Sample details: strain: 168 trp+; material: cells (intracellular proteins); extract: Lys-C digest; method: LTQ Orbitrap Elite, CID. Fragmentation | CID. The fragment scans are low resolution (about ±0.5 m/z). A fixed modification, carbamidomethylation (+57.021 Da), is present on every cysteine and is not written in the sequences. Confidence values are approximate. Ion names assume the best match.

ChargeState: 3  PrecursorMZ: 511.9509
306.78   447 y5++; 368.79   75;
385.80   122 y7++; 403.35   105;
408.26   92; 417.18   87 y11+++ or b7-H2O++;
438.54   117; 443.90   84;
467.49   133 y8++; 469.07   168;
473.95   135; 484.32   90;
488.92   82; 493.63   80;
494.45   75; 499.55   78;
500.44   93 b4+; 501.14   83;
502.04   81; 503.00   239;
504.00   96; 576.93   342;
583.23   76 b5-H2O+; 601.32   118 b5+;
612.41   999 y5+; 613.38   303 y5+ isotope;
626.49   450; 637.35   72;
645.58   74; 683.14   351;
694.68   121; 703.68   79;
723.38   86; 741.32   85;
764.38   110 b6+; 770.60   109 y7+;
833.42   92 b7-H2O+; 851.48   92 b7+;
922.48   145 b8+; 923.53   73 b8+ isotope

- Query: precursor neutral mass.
  A neutral mass of 1532.831 Da follows from (m/z − 1.00728) × 3.

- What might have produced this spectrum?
  ERDVTYSAPLRVK [confident]

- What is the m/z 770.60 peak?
  The ion y7+ gives the peak at m/z 770.60; it corresponds to the last 7 residues (SAPLRVK), charge 1+.

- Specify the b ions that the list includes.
  b4, b5, b6, b7 and b8.

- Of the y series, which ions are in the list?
  y5, y7 and y8.